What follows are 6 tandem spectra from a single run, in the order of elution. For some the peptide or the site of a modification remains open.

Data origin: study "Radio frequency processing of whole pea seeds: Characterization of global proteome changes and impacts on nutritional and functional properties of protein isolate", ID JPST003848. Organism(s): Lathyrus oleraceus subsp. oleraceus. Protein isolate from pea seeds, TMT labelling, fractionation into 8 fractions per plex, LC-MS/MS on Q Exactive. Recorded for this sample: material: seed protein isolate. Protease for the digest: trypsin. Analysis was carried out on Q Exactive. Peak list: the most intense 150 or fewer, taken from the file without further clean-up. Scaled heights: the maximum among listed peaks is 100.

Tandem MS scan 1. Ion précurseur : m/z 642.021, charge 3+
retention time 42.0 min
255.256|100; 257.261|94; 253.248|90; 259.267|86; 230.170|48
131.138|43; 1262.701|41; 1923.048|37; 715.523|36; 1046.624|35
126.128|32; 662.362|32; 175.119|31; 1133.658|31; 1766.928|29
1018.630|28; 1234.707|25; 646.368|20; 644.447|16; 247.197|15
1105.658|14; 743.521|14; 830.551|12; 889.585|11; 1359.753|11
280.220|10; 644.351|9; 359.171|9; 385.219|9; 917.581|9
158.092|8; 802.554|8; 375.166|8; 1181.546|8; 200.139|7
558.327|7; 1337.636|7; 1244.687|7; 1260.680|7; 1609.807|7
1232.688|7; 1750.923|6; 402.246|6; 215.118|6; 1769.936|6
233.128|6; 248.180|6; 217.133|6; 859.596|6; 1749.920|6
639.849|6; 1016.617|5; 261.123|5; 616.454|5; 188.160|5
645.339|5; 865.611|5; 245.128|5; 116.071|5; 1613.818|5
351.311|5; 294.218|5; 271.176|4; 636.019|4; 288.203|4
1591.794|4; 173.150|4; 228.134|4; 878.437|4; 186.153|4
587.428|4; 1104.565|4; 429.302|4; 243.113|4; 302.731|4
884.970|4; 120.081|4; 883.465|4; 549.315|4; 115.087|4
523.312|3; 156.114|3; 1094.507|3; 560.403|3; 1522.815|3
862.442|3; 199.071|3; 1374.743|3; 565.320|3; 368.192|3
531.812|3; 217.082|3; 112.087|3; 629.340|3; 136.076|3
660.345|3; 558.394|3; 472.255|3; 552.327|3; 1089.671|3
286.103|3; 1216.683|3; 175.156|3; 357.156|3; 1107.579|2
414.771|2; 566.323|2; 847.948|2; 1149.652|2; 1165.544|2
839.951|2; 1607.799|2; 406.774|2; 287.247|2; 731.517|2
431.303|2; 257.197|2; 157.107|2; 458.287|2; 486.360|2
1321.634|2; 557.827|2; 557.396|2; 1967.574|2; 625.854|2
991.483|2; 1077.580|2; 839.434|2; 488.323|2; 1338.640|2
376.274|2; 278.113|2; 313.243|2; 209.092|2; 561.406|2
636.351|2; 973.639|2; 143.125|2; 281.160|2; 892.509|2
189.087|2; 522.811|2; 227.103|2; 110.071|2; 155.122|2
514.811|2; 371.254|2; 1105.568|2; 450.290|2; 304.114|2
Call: (tmt)-K(tmt)GVSSESEP(ox)FNLR
Confidence: 75%
Assigned peaks: imm R-NH3 112.087, imm F 120.081, tag reporter 126.128, tag reporter 131.138, y1-H2O 157.107, y1-NH3 158.092, y1 175.119, tag ion 230.170, y2-NH3 271.176, int. SSE-H2O 286.103, y2 288.203, b1(2+) 294.218, int. SSE 304.114, int. P(ox)FN 375.166, y3-NH3 385.219, y3 402.246, b4-H2O(2+) 406.774, b5-H2O(2+) 450.290, b6-H2O(2+) 514.811, y4 549.315, b7-H2O(2+) 558.327, b1 587.428, a2 616.454, precursor-H2O(3+) 636.019, precursor-H2O(3+) isotope 636.351, b2 644.447, y5-NH3 645.339, y5 662.362, a3 715.523, b3 743.521, a4 802.554, b4 830.551, y7 878.437, a5 889.585, b5 917.581, a6 1018.630, b6 1046.624, y9 1094.507, a7 1105.658, b7 1133.658, y10 1181.546, a8 1234.707, b8-H2O 1244.687, b8 1262.701, y12 1337.636, y12 isotope 1338.640, b10 1522.815

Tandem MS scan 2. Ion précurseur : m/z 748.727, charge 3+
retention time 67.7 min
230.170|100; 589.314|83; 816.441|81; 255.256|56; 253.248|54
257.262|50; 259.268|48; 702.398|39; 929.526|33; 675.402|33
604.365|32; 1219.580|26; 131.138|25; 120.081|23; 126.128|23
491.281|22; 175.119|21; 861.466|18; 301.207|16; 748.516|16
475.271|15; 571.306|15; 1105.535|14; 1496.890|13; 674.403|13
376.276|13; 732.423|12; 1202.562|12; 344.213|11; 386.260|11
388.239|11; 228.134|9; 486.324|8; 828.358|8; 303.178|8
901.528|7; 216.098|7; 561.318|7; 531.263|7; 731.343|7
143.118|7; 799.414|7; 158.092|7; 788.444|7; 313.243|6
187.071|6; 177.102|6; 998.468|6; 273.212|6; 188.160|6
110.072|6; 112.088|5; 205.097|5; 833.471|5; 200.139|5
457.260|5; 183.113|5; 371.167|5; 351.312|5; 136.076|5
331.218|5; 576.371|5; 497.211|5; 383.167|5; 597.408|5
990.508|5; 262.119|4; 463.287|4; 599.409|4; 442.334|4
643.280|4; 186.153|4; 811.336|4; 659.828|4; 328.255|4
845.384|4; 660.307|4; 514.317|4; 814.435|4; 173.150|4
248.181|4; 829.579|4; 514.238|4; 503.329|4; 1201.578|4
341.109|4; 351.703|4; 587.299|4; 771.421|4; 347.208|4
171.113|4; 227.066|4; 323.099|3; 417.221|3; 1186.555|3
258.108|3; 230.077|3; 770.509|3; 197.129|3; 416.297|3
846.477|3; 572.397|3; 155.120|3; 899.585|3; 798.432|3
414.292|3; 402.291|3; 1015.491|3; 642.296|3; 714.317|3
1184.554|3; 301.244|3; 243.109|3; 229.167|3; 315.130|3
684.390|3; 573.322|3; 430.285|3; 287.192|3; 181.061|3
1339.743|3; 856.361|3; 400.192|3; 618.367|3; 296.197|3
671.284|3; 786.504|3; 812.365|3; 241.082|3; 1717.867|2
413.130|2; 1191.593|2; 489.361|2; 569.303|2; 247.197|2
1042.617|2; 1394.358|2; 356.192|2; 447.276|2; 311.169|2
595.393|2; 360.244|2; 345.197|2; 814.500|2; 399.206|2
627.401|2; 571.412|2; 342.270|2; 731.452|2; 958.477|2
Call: not identified

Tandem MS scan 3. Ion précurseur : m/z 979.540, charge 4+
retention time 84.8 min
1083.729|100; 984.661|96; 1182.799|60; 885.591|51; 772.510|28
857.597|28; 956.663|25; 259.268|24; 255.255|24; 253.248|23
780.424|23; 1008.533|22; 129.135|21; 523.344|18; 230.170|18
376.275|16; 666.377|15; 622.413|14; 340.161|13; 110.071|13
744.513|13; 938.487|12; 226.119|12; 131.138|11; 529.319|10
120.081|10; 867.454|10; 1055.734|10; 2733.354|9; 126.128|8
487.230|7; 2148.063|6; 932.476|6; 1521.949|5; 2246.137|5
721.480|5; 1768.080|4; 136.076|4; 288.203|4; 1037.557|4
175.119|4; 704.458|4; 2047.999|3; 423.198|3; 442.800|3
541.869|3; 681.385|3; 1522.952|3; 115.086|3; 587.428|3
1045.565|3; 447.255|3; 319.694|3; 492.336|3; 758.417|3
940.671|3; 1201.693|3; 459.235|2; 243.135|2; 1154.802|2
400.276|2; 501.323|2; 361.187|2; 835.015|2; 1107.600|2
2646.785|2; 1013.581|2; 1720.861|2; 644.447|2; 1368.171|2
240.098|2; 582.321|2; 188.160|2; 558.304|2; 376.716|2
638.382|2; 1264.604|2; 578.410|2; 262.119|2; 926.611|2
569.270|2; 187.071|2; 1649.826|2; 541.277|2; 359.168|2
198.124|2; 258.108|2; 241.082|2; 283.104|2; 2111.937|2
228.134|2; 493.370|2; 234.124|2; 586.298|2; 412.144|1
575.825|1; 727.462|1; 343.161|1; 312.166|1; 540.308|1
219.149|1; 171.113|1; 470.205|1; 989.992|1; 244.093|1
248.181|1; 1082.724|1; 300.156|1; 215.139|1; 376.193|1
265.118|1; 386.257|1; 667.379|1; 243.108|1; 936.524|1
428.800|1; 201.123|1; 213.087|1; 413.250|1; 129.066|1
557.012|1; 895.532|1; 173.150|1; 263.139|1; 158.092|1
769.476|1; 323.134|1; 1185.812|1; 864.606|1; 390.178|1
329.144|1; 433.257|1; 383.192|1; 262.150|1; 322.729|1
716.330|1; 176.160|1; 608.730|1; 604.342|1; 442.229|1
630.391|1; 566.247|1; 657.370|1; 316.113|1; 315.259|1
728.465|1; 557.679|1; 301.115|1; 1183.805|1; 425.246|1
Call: (tmt)-K(tmt)GQLVVVPQNFVVAEQAGEEEGLEYVVFK(tmt) and a sodium ion in place of a proton (+21.982 Da), position not fixed by the fragments
Confidence: 90%
Assigned peaks: imm F 120.081, tag reporter 126.128, int. AG 129.066, tag reporter 129.135, tag reporter 131.138, imm Y 136.076, int. VA 171.113, int. EG 187.071, int. PQ-CO 198.124, int. LE-CO 215.139, int. PQ 226.119, tag ion 230.170, int. NF-CO 234.124, int. EQ-H2O 240.098, int. QN 243.108, int. LE 243.135, int. EQ 258.108, int. NF 262.119, int. YV 263.139, int. VAE 300.156, int. EEG 316.113, b2(2+) 322.729, int. AEQ 329.144, int. PQN 340.161, int. NFV 361.187, y1 376.275, int. QNF 390.178, int. PQNF 487.230, y2 523.344, int. PQNFV 586.298, b1 587.428, y3 622.413, b2 644.447, b9(2+) 704.458, y4 721.480, a3 744.513, b3 772.510, b11(2+) 835.015, a4 857.597, b4 885.591, a5 956.663, b5 984.661, y6 1013.581, a6 1055.734, b6 1083.729, a7 1154.802, b7 1182.799, b7 isotope 1183.805, b10 1521.949, b10 isotope 1522.952, y12 1649.826, y13 1720.861, b12 1768.080, y17 2148.063, y22 2733.354

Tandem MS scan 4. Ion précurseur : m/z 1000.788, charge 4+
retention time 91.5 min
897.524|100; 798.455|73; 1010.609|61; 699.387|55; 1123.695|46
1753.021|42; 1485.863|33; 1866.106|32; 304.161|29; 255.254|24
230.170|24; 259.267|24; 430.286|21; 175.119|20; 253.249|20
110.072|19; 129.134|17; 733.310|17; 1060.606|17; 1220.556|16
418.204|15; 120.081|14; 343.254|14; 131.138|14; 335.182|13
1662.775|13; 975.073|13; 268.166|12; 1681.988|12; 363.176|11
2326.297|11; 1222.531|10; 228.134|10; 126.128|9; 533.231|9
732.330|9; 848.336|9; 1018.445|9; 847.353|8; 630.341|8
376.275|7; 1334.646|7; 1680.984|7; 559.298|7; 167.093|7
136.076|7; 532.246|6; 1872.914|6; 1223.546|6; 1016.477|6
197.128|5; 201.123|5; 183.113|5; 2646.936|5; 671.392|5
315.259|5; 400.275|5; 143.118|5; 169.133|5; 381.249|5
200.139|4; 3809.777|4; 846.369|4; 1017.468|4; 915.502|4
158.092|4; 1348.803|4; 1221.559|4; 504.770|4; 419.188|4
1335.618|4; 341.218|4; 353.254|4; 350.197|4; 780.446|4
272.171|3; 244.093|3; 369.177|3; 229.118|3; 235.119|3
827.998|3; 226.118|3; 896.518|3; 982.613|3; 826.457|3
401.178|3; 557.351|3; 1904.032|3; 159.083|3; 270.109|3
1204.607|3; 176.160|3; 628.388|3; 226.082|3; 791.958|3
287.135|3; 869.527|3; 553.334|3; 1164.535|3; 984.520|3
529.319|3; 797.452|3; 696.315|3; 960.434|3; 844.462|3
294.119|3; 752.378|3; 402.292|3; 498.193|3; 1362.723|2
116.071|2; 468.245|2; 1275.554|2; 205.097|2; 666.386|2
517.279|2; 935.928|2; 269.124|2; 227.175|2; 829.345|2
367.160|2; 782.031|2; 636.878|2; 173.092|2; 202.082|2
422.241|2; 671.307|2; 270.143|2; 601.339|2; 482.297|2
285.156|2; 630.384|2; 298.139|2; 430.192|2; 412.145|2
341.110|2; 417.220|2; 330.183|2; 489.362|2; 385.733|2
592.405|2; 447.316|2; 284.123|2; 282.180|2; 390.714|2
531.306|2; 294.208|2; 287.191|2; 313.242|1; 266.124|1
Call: (tmt)-LSPGDVVIIPAGHPVAITASSNLNLLGFGINAEN(deam)NER
Confidence: 50%
Other possibilities: (tmt)-LSPGDVVIIPAGHPVAITASSNLNLLGFGINAENN(deam)ER (confidence 20%); (tmt)-LSPGDVVIIPAGHPVAITASSNLN(deam)LLGFGINAENNER (confidence 5%); (tmt)-LSPGDVVIIPAGHPVAITASSNLNLLGFGIN(deam)AENNER (confidence 5%)
Assigned peaks (first sequence): imm H 110.072, imm F 120.081, tag reporter 126.128, tag reporter 129.134, tag reporter 131.138, y1-NH3 158.092, int. PV-CO 169.133, int. TA 173.092, y1 175.119, int. PV 197.128, int. NL-CO 200.139, int. SN 202.082, int. GF 205.097, int. NE-H2O 226.082, int. PAG 226.118, int. II 227.175, int. NL 228.134, tag ion 230.170, int. HP 235.119, int. NE 244.093, int. AGH 266.124, int. PVA 268.166, int. PGD 270.109, int. IPA 282.180, int. GIN 285.156, y2-NH3 287.135, y2 304.161, a1 315.259, int. LNL 341.218, b1 343.254, int. PAGH 363.176, y6(2+) 367.160, int. PGDV 369.177, int. PVAI 381.249, y3-NH3 401.178, a2 402.292, y3 418.204, b2 430.286, int. PGDVV 468.245, int. PVAIT 482.297, y4 533.231, int. PVAITA 553.334, int. PAGHPV 559.298, a5 671.392, b5 699.387, y6 733.310, b6-H2O 780.446, b14(2+) 791.958, b6 798.455, y7-H2O 829.345, y7 847.353, a7 869.527, b7 897.524, y8 960.434, b18-H2O(2+) 975.073, a8 982.613, b8 1010.609, b9 1123.695, y10 1164.535, b12 1348.803, b13 1485.863, b15 1681.988, b16 1753.021, b17 1866.106, b22 2326.297

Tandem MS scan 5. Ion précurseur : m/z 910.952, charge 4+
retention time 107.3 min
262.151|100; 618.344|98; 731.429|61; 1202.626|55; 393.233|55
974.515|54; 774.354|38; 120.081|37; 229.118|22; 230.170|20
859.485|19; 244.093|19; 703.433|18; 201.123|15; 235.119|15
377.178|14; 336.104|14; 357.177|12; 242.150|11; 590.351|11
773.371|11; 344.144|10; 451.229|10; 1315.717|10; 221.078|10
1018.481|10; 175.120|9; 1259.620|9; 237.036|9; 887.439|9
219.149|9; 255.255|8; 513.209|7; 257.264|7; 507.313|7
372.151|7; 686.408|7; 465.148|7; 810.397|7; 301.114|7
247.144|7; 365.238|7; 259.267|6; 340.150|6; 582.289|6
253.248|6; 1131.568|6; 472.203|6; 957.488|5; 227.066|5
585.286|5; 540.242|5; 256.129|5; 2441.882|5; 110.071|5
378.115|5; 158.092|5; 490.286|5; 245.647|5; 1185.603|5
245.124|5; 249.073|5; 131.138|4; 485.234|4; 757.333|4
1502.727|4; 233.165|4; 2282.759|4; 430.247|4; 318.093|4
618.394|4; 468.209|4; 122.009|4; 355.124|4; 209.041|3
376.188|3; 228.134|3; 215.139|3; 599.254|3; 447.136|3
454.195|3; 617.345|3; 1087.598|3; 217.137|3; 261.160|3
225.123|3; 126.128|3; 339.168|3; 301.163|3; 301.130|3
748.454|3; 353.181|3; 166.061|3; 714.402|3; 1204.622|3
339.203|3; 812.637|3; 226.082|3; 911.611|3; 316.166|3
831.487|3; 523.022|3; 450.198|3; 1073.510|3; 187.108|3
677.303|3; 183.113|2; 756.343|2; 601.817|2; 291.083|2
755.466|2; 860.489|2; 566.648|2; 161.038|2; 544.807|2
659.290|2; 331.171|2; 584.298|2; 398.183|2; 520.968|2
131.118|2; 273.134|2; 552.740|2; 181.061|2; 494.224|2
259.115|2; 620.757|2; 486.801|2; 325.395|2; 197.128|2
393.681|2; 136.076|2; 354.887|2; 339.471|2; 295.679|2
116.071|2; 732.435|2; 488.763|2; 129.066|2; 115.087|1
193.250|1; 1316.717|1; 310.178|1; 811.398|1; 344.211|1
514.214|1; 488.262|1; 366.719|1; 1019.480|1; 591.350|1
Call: [+229.1629]-YPQLQDLDLFVSC[+45.9877]VEINEGALMLPHYN[+0.9840]SR
Confidence: 90%
Assigned peaks: imm H 110.071, imm F 120.081, tag reporter 126.128, int. GA 129.066, tag reporter 131.138, imm Y 136.076, y1-NH3 158.092, y1 175.120, int. VS 187.108, int. DL-CO 201.123, int. SC[+45.9877]-CO 209.041, int. FV-CO 219.149, int. C[+45.9877]V-CO 221.078, int. IN 228.134, int. DL 229.118, tag ion 230.170, int. LF-CO 233.165, int. PH 235.119, int. SC[+45.9877] 237.036, int. QL 242.150, int. QD 244.093, y2-NH3 245.124, int. FV 247.144, int. C[+45.9877]V 249.073, int. LF 261.160, y2 262.151, int. HY-CO 273.134, int. NEG 301.114, int. HY 301.130, int. ALM 316.166, int. VSC[+45.9877]-H2O 318.093, int. VSC[+45.9877] 336.104, int. PQL 339.203, int. DLD 344.144, int. LQD 357.177, a1 365.238, int. NEGA 372.151, int. DLF 376.188, y3 377.178, int. C[+45.9877]VE 378.115, b1 393.233, int. PHY 398.183, int. SC[+45.9877]VE 465.148, int. QDLD 472.203, int. QLQD 485.234, b2 490.286, int. PHYN[+0.9840] 513.209, int. PHYN[+0.9840] isotope 514.214, y4 540.242, y15(3+) 582.289, a3 590.351, a3 isotope 591.350, b3 618.344, y5-H2O 659.290, y5 677.303, a4 703.433, b4-NH3 714.402, b4 731.429, b4 isotope 732.435, y6-H2O 756.343, y6-NH3 757.333, y6 774.354, b5 859.485, b5 isotope 860.489, y7 887.439, b6-NH3 957.488, b6 974.515, y8 1018.481, y8 isotope 1019.480, b7 1087.598, y9 1131.568, b8-NH3 1185.603, b8 1202.626, y11 1259.620, b9 1315.717, b9 isotope 1316.717

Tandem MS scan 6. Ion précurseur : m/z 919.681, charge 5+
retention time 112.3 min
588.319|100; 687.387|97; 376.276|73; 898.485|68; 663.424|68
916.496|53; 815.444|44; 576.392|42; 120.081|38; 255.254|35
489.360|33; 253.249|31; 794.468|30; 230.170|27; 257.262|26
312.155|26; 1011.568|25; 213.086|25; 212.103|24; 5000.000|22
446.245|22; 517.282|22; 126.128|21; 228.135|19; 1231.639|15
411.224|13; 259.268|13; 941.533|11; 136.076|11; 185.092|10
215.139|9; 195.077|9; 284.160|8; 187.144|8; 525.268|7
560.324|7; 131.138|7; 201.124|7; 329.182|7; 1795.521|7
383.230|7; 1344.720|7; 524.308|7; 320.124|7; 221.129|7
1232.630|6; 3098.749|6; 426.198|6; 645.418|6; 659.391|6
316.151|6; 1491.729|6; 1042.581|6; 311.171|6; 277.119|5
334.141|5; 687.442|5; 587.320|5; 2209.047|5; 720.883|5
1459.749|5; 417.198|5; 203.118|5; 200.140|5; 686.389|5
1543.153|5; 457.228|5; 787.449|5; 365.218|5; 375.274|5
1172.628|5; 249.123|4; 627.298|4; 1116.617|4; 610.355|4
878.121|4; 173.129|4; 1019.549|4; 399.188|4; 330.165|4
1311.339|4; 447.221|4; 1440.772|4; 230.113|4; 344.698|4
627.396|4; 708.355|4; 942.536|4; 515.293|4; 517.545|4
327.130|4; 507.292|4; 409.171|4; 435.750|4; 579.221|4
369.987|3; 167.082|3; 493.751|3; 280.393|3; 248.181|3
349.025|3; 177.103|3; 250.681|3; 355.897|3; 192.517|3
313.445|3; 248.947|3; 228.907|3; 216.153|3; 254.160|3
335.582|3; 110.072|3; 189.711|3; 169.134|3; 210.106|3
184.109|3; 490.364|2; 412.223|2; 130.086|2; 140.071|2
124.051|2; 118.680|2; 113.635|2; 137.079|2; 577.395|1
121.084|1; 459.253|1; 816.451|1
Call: (tmt)-TDAAVQTLSDINPDVVLESYTLNITTVDGFETFMSSLK(tmt) picked at isotope +1
Confidence: 45%
Other possibilities: (tmt)-TDAAVQTLSDIN(deam)PDVVLESYTLNITTVDGFETFMSSLK(tmt) (confidence 40%)
Assigned peaks (first sequence): imm F 120.081, imm F isotope 121.084, tag reporter 126.128, tag reporter 131.138, imm Y 136.076, imm Y isotope 137.079, int. LS-CO 173.129, int. NP-CO 184.109, int. PD-CO 185.092, int. TL-CO 187.144, int. VQ-CO 200.140, int. LS 201.124, int. NP 212.103, int. PD 213.086, int. TL 215.139, int. TF-CO 221.129, int. VQ 228.135, int. QT 230.113, tag ion 230.170, int. TF 249.123, int. FE 277.119, int. VQT-H2O 311.171, int. PDV 312.155, int. LSD 316.151, int. DGF 320.124, int. NPD 327.130, int. VQT 329.182, int. LES 330.165, int. GFE 334.141, y1 376.276, int. PDVV 411.224, int. TLSD 417.198, int. NPDV 426.198, b2 446.245, y2 489.360, y2 isotope 490.364, b3 517.282, int. PDVVL 524.308, a4 560.324, y3 576.392, y3 isotope 577.395, b4 588.319, y4-H2O 645.418, a5 659.391, y4 663.424, b5 687.387, a6 787.449, y5 794.468, b6 815.444, b6 isotope 816.451, b7-H2O 898.485, b7 916.496, y6 941.533, y6 isotope 942.536, b8-H2O 1011.568, y7 1042.581, b9 1116.617, b10 1231.639, b11 1344.720